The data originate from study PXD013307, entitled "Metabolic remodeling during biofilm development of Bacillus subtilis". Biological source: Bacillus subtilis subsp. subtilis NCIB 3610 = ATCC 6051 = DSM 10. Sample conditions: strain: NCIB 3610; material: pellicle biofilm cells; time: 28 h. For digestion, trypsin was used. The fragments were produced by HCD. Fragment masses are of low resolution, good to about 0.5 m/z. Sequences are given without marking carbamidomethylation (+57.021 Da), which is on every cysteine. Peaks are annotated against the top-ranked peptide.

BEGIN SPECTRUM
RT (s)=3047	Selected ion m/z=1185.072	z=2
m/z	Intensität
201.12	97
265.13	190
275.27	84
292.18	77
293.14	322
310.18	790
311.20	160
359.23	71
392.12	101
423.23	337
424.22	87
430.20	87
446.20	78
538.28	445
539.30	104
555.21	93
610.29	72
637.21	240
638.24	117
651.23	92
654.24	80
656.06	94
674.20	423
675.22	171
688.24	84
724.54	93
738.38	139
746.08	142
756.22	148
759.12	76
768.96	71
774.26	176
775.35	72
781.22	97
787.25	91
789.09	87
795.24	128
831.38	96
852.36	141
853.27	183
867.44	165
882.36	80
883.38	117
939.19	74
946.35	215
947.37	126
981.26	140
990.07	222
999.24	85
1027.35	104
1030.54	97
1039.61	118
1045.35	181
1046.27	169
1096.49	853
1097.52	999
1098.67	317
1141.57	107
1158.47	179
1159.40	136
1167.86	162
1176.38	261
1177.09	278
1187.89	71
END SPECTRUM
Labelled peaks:
310.18: y2+
423.23: y3+
538.28: y4+
651.23: y5+
738.38: y6+
795.24: y7+
852.36: y8+
1096.49: y10+
939.19: y18++
293.14: b2+
392.12: b3+
637.21: b6+
774.26: b7+
831.38: b8+
946.35: b9+
1045.35: b10+
1158.47: b11+
292.18: y2-H2O+
756.22: b7-H2O+
1027.35: b10-H2O+
265.13: a2+
424.22: y3+ M+1
539.30: y4+ M+1
638.24: b6+ M+1
775.35: b7+ M+1
947.37: b9+ M+1
1159.40: b11+ M+1
Likeliest peptide: EYVTGSHGDVLDPFGGSIDIYK - 50%; or EYVTGSHGDVIDPFGGSIDIYK - 50%
These differ only by I and L, which have the same mass.